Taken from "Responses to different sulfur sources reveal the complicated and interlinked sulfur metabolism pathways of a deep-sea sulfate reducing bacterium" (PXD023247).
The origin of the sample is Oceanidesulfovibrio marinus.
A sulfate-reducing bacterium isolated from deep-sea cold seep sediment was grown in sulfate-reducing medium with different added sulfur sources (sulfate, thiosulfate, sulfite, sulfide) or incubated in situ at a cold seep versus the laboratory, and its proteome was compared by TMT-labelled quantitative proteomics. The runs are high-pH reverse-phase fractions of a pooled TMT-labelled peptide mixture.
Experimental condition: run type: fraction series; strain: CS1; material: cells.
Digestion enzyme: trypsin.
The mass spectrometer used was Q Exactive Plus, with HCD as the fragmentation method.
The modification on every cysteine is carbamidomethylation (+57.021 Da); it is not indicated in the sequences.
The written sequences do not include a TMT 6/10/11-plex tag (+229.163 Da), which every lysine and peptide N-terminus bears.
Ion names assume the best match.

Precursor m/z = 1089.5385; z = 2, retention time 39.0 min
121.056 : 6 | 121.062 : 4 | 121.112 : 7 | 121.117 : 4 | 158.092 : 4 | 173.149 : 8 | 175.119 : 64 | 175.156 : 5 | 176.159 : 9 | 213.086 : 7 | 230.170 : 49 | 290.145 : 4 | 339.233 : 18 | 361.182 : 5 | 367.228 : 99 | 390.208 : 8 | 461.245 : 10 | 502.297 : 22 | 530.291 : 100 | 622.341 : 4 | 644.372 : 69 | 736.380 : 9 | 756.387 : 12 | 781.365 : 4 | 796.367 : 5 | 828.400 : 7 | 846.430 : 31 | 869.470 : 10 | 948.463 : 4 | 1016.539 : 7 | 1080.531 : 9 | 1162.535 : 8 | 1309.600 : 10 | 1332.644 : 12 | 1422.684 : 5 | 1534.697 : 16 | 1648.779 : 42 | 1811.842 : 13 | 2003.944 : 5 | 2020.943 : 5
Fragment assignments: 175.119 (y1), 290.145 (y2), 361.182 (y3), 644.372 (y6), 846.430 (y8), 1162.535 (y12), 1309.600 (y13), 1422.684 (y14), 1648.779 (y16), 1811.842 (y17), 367.228 (b1), 530.291 (b2), 756.387 (b4), 869.470 (b5), 1016.539 (b6), 1332.644 (b10), 1534.697 (b12), 796.367 (b13^2), 2003.944 (b17), 158.092 (y1-NH3), 339.233 (a1), 502.297 (a2), 1080.531 (prec-H2O^2), 230.170 (cleaved tag)
Best candidate: HYPEIFGSGDSDGLLADR
Probability correct: 0.99
Alternatives: n/a
Error: +1.5 ppm
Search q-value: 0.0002
Neutral mass: 2177.062 Da
Order taken from the database: P3-E4, G7-D10, S11-D12